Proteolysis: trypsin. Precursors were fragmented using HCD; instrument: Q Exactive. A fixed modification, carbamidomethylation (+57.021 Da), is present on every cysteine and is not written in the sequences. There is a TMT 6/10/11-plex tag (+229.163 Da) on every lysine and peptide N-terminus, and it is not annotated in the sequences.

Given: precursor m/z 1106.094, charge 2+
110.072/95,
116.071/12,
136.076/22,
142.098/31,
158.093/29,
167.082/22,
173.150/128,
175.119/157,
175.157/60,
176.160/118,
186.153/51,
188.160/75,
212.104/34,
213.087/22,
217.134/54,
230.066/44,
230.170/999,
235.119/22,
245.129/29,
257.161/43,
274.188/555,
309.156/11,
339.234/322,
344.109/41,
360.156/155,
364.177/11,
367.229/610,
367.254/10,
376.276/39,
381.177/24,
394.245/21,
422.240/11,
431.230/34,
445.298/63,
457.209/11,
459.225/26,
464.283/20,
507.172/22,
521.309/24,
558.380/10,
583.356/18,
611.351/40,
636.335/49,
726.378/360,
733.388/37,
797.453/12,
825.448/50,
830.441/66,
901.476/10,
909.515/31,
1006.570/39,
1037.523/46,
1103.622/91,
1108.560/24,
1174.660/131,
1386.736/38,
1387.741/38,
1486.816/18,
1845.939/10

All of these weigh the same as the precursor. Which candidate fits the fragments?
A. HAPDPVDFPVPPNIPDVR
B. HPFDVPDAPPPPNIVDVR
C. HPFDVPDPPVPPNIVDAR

(B)

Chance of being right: 0.99
What each peak is: 110.072 is imm. H | 158.093 is y1-NH3 | 175.119 is y1 | 212.104 is internal-PN | 213.087 is internal-PD | 217.134 is internal-PF-CO | 230.170 is intact tag | 245.129 is internal-PF | 257.161 is y2-NH3 | 274.188 is y2 | 309.156 is internal-PPN | 339.234 is a1 | 360.156 is internal-PFD | 367.229 is b1 | 381.177 is internal-PDAP | 422.240 is internal-PPNI | 459.225 is internal-PFDV | 464.283 is b2 | 521.309 is internal-PPNIV | 583.356 is a3 | 611.351 is b3 | 636.335 is y12-H2O 2+ | 726.378 is b4 | 797.453 is a5 | 825.448 is b5 | 909.515 is y8 | 1006.570 is y9 | 1037.523 is b7 | 1103.622 is y10 | 1108.560 is b8 | 1174.660 is y11 | 1386.736 is y13 | 1387.741 is y13 isotope